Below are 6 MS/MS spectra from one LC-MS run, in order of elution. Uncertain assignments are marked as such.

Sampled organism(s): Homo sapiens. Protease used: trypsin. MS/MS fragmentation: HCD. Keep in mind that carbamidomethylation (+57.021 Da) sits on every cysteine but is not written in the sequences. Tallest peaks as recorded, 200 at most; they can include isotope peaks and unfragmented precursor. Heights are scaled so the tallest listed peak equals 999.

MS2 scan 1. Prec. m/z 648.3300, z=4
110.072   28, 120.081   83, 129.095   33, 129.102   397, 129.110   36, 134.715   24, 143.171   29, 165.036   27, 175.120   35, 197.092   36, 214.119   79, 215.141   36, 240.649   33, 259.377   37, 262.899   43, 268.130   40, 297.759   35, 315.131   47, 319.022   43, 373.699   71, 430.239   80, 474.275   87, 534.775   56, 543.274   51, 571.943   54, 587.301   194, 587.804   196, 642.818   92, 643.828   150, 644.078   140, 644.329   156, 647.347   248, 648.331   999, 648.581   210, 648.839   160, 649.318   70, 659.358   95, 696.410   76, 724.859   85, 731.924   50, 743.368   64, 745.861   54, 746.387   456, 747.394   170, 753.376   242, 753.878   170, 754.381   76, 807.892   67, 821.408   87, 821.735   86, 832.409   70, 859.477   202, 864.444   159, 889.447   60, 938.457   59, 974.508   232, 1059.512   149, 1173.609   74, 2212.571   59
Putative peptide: KSEKPLEN[+0.9840]GTGFQAQDISGQKNGR, probability 95%
Fragment ions:
175.120: y1
474.275: y4
659.358: y6
746.387: y7
373.699: y7^2+
859.477: y8
430.239: y8^2+
974.508: y9
1173.609: y11
587.301: y11^2+
724.859: y13^2+
753.376: y14^2+
832.409: y16^2+
1059.512: y20^2+
821.408: y23^3+
543.274: b10^2+
642.818: y12-NH3^2+
534.775: b10-NH3^2+
643.828: parent-H2O^4+
644.078: parent-NH3^4+
315.131: internal AQD
120.081: F immonium
587.804: y11^2+ isotope
644.329: parent-NH3^4+ isotope
747.394: y7 isotope
753.878: y14^2+ isotope
754.381: y14^2+ 2nd isotope

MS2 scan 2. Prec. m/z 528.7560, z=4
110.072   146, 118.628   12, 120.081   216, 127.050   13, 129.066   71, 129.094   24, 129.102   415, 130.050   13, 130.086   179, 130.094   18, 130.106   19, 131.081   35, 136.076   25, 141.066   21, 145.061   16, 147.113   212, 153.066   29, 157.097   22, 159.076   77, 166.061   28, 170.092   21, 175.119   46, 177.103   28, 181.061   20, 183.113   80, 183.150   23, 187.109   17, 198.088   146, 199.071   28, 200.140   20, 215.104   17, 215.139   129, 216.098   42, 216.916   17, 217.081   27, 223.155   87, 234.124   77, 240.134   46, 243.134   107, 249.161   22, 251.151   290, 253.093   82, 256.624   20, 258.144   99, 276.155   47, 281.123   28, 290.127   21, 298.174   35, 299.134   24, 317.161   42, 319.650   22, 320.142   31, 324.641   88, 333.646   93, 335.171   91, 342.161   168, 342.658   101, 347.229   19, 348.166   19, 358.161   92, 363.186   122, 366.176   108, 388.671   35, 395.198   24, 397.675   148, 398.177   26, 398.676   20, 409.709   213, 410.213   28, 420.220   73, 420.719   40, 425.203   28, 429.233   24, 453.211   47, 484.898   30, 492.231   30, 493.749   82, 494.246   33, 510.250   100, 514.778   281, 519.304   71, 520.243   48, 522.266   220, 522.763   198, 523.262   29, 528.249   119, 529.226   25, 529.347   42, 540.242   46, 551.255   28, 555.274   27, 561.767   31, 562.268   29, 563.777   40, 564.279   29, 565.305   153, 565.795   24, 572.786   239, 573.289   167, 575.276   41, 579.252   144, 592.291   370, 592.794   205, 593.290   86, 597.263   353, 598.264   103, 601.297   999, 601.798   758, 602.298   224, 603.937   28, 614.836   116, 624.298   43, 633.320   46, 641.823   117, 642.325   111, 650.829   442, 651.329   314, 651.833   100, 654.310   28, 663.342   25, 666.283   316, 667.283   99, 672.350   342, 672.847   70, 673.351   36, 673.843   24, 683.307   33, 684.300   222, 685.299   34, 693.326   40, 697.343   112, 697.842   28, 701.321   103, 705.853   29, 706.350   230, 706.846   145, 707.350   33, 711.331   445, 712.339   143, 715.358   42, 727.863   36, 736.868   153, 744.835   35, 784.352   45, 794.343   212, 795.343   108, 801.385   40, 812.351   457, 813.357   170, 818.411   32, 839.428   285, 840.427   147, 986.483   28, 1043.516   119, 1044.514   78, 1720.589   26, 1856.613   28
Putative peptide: LHDSSGSQVGTGFKSNFSEK, probability 99%
Fragment ions:
147.113: y1
276.155: y2
363.186: y3
510.250: y4
624.298: y5
711.331: y6
839.428: y7
420.220: y7^2+
986.483: y8
493.749: y8^2+
1043.516: y9
522.266: y9^2+
572.786: y10^2+
601.297: y11^2+
650.829: y12^2+
251.151: b2
366.176: b3
453.211: b4
540.242: b5
597.263: b6
299.134: b6^2+
684.300: b7
812.351: b8
129.102: y1-H2O
130.086: y1-NH3
258.144: y2-H2O
693.326: y6-H2O
563.777: y10-H2O^2+
592.291: y11-H2O^2+
641.823: y12-H2O^2+
705.853: y13-H2O^2+
706.350: y13-NH3^2+
348.166: b3-H2O
579.252: b6-H2O
290.127: b6-H2O^2+
666.283: b7-H2O
333.646: b7-H2O^2+
794.343: b8-H2O
397.675: b8-H2O^2+
223.155: a2
127.050: internal SG-H2O
131.081: internal GT-CO
141.066: internal GT-H2O
145.061: internal SG
157.097: internal VG
159.076: internal GT
198.088: internal SQ-H2O
199.071: internal SE-H2O
216.098: internal SQ
217.081: internal SE
253.093: internal HD
110.072: H immonium
120.081: F immonium
398.177: b8-H2O^2+ isotope
398.676: b8-H2O^2+ 2nd isotope
420.719: y7^2+ isotope
494.246: y8^2+ isotope
522.763: y9^2+ isotope
523.262: y9^2+ 2nd isotope
564.279: y10-H2O^2+ isotope
573.289: y10^2+ isotope
592.794: y11-H2O^2+ isotope
598.264: b6 isotope
601.798: y11^2+ isotope
602.298: y11^2+ 2nd isotope
642.325: y12-H2O^2+ isotope
651.329: y12^2+ isotope
651.833: y12^2+ 2nd isotope
667.283: b7-H2O isotope
685.299: b7 isotope
706.846: y13-NH3^2+ isotope
707.350: y13-NH3^2+ 2nd isotope
712.339: y6 isotope
795.343: b8-H2O isotope
813.357: b8 isotope
840.427: y7 isotope
1044.514: y9 isotope

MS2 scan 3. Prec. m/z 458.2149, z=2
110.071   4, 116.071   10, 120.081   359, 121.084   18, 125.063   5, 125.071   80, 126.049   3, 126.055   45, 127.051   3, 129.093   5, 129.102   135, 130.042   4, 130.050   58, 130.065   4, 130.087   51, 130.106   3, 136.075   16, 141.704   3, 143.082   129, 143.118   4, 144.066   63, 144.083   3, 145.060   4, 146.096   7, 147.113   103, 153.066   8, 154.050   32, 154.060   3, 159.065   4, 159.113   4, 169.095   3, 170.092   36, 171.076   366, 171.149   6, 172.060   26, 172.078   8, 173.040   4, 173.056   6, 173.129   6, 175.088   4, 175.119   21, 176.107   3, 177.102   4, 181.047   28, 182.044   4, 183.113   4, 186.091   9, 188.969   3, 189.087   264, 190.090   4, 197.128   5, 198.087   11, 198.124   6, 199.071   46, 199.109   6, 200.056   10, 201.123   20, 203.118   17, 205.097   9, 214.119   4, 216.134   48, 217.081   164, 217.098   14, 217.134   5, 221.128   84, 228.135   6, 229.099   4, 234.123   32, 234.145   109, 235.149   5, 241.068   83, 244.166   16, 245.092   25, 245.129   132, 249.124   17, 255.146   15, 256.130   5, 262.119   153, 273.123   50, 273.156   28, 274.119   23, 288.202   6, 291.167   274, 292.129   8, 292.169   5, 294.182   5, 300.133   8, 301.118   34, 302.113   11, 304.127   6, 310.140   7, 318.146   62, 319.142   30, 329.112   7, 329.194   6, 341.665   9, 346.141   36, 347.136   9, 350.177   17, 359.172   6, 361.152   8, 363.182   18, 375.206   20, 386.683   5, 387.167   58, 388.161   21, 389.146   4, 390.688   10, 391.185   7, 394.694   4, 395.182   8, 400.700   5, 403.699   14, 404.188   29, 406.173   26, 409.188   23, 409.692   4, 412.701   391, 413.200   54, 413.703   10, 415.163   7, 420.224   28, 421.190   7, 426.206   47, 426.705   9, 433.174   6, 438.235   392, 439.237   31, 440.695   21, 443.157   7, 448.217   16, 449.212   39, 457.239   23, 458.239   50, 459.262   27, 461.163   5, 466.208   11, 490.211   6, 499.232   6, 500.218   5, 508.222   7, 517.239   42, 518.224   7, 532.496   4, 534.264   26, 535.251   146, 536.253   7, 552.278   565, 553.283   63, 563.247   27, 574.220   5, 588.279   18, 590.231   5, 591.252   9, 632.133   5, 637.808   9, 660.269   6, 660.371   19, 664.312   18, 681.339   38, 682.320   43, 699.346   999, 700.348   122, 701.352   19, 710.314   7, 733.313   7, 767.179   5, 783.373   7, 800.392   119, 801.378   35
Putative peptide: N[+0.9840]TFNFGSK, probability 99%
Fragment ions:
147.113: y1
234.145: y2
291.167: y3
438.235: y4
552.278: y5
699.346: y6
350.177: y6^2+
800.392: y7
400.700: y7^2+
217.081: b2
129.102: y1-H2O
130.087: y1-NH3
216.134: y2-H2O
273.156: y3-H2O
420.224: y4-H2O
534.264: y5-H2O
535.251: y5-NH3
681.339: y6-H2O
682.320: y6-NH3
341.665: y6-NH3^2+
783.373: y7-NH3
199.071: b2-H2O
200.056: b2-NH3
346.141: b3-H2O
461.163: b4-NH3
189.087: a2
449.212: parent-H2O^2+
127.051: internal GS-H2O
145.060: internal GS
177.102: internal FG-CO
205.097: internal FG
221.128: internal TF-CO
234.123: internal FN-CO
249.124: internal TF
262.119: internal FN
274.119: internal FGS-H2O
292.129: internal FGS
319.142: internal NFG
406.173: internal NFGS
409.188: internal FNF
466.208: internal FNFG
120.081: F immonium
121.084: F immonium isotope
190.090: a2 isotope
235.149: y2 isotope
292.169: y3 isotope
439.237: y4 isotope
536.253: y5-NH3 isotope
553.283: y5 isotope
700.348: y6 isotope
701.352: y6 2nd isotope

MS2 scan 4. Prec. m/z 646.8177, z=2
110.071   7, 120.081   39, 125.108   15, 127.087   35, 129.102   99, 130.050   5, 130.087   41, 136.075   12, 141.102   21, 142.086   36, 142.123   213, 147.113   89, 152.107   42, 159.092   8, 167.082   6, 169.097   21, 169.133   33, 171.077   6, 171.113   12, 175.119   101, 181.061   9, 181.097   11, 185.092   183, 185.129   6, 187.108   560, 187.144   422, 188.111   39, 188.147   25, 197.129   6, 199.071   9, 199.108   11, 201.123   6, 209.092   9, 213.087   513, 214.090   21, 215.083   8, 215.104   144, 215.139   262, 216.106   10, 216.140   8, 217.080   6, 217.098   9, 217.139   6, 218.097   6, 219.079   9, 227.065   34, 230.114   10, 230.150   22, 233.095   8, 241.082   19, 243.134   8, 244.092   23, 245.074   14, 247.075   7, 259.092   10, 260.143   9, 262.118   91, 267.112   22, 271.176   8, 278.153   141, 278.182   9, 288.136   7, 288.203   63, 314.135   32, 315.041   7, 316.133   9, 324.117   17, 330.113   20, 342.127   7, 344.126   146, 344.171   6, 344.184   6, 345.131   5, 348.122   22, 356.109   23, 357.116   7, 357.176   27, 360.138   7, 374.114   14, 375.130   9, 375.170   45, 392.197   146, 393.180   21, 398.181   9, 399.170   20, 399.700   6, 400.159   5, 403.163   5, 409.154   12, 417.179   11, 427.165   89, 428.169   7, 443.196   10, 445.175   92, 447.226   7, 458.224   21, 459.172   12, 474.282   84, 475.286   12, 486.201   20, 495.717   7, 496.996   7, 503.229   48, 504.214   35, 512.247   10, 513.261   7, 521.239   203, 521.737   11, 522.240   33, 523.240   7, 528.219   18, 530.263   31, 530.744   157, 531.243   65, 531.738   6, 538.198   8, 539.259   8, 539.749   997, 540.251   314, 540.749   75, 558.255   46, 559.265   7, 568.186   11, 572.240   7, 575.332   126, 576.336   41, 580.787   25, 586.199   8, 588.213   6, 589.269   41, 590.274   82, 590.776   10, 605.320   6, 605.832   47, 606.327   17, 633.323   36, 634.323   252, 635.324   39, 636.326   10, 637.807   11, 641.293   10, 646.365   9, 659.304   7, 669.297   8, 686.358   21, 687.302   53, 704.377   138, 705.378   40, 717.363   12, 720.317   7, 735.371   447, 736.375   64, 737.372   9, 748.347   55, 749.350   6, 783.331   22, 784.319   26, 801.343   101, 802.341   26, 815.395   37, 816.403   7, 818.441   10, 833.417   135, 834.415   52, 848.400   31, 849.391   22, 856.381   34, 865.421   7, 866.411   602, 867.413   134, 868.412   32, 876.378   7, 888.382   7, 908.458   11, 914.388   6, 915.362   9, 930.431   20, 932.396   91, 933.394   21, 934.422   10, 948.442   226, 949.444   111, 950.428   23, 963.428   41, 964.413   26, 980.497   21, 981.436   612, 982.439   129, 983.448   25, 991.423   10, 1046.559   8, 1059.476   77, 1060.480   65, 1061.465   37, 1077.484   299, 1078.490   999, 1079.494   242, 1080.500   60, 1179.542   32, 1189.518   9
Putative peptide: ITPDMTLQ[+0.9840]NMK, probability 85%; alternatively ITPDMTLQN[+0.9840]MK, probability 15%
These differ only in where the modification sits.
Fragment ions under the best match:
147.113: y1
278.153: y2
392.197: y3
521.239: y4
634.323: y5
735.371: y6
866.411: y7
981.436: y8
1078.490: y9
539.749: y9^2+
1179.542: y10
590.274: y10^2+
215.139: b2
558.255: b5
659.304: b6
129.102: y1-H2O
130.087: y1-NH3
260.143: y2-H2O
375.170: y3-NH3
503.229: y4-H2O
504.214: y4-NH3
717.363: y6-H2O
848.400: y7-H2O
849.391: y7-NH3
963.428: y8-H2O
964.413: y8-NH3
1061.465: y9-NH3
530.744: y9-H2O^2+
197.129: b2-H2O
641.293: b6-H2O
187.144: a2
530.263: a5
637.807: parent-H2O^2+
171.113: internal TP-CO
181.097: internal TP-H2O
185.092: internal PD-CO
199.108: internal TP
213.087: internal PD
215.083: internal MT-H2O
219.079: internal DM-CO
233.095: internal MT
243.134: internal LQ[+0.9840]
244.092: internal Q[+0.9840]N
247.075: internal DM
314.135: internal TPD
330.113: internal DMT-H2O
344.126: internal PDM
344.184: internal TLQ[+0.9840]
348.122: internal DMT
357.176: internal LQ[+0.9840]N
445.175: internal TPDM
458.224: internal TLQ[+0.9840]N
687.302: internal PDMTLQ[+0.9840]
188.147: a2 isotope
214.090: internal PD isotope
216.140: b2 isotope
345.131: internal PDM isotope
522.240: y4 isotope
523.240: y4 2nd isotope
531.243: y9-H2O^2+ isotope
540.251: y9^2+ isotope
540.749: y9^2+ 2nd isotope
590.776: y10^2+ isotope
635.324: y5 isotope
636.326: y5 2nd isotope
736.375: y6 isotope
737.372: y6 2nd isotope
867.413: y7 isotope
868.412: y7 2nd isotope
982.439: y8 isotope
983.448: y8 2nd isotope
1079.494: y9 isotope
1080.500: y9 2nd isotope

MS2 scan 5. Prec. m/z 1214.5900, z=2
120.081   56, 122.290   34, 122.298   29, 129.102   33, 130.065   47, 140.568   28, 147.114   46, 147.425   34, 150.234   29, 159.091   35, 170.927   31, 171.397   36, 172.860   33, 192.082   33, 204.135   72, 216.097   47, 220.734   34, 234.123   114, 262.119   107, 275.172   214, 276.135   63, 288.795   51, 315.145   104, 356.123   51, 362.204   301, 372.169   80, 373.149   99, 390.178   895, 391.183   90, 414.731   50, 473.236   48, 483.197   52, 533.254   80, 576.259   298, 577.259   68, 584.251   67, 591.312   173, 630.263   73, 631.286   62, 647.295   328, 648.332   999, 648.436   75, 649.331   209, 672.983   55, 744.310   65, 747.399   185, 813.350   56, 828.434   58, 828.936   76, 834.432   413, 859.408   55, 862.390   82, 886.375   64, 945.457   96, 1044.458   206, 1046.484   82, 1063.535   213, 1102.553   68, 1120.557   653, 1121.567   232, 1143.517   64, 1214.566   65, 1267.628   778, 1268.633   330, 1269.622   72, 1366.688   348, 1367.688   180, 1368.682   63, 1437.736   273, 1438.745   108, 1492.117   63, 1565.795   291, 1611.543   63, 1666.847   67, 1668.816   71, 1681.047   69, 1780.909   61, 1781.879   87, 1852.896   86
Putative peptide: NFQWANTGAAVFGTQSVGTQSAGK at M+1, probability 90%
Fragment ions:
147.114: y1
204.135: y2
275.172: y3
362.204: y4
591.312: y6
648.332: y7
747.399: y8
834.432: y9
1063.535: y11
1120.557: y12
1267.628: y13
1366.688: y14
1437.736: y15
1565.795: y17
1666.847: y18
1780.909: y19
262.119: b2
390.178: b3
576.259: b4
647.295: b5
862.390: b7
129.102: y1-H2O
473.236: y5-NH3
945.457: y10-NH3
1102.553: y12-H2O
372.169: b3-H2O
373.149: b3-NH3
630.263: b5-NH3
744.310: b6-NH3
1044.458: b10-NH3
1143.517: b11-NH3
234.123: a2
216.097: internal NT
276.135: internal FQ
315.145: internal QW
533.254: internal FQWA
120.081: F immonium
159.091: W immonium
391.183: b3 isotope
577.259: b4 isotope
649.331: y7 isotope
1121.567: y12 isotope
1268.633: y13 isotope
1367.688: y14 isotope
1368.682: y14 2nd isotope
1438.745: y15 isotope

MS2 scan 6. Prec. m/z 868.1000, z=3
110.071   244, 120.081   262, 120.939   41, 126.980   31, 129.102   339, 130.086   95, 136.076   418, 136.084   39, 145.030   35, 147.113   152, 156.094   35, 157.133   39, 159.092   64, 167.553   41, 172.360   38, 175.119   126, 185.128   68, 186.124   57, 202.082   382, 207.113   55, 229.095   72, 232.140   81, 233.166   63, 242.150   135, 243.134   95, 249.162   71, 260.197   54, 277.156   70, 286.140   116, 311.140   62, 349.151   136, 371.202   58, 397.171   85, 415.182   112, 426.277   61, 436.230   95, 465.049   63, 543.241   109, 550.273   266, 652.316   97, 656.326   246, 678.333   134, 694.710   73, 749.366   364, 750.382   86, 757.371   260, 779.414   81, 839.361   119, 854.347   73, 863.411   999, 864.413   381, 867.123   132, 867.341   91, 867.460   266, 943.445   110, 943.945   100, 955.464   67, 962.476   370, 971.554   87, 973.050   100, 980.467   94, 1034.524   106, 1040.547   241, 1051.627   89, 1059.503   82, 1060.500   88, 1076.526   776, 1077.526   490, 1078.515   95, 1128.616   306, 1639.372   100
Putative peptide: GDLEQLTSLLQN[+0.9840]NVNVNAQNGFGR, probability 40%; alternatively GDLEQLTSLLQ[+0.9840]NNVNVNAQNGFGR, probability 35%; alternatively GDLEQLTSLLQNN[+0.9840]VNVNAQNGFGR, probability 25%
These differ only in where the modification sits.
Fragment ions under the best match:
175.119: y1
232.140: y2
436.230: y4
550.273: y5
678.333: y6
749.366: y7
863.411: y8
962.476: y9
1076.526: y10
286.140: b3
415.182: b4
543.241: b5
656.326: b6
757.371: b7
1059.503: y10-NH3
397.171: b4-H2O
242.150: internal QL
243.134: internal LE
120.081: F immonium
864.413: y8 isotope
1060.500: y10-NH3 isotope
1077.526: y10 isotope